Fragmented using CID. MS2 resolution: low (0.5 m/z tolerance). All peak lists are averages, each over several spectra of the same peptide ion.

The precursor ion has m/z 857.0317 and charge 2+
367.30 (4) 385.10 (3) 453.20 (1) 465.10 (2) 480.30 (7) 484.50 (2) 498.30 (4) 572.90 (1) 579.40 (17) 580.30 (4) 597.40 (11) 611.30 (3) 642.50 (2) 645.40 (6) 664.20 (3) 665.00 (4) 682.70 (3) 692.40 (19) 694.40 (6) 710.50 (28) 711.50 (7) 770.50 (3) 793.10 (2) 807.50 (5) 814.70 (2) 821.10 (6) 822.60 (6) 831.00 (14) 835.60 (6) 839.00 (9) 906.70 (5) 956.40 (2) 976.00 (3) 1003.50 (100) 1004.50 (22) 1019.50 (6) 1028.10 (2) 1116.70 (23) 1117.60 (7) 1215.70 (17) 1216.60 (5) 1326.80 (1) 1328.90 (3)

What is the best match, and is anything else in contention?
SLALIVLPVLPVYTSK [99%]

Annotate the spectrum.
367.30 b4-H2O, 579.40 b6-H2O, 597.40 b6 or y5, 665.00 y12^2, 692.40 b7-H2O, 694.40 y6, 710.50 b7, 711.50 b7 iso1, 906.70 b9, 1003.50 y9, 1004.50 y9 iso1, 1116.70 y10 or b11, 1215.70 y11, 1216.60 y11 iso1, 1328.90 y12

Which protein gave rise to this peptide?
UPF0768 protein C1952.04c (SPAC1952.04c, Q8J1M8), residues 44 to 59.

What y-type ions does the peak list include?
y6, y9, y11 and y12.

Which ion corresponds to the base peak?
The ion at m/z 1003.50 is y9, corresponding to the last 9 residues (PVLPVYTSK), charge 1+.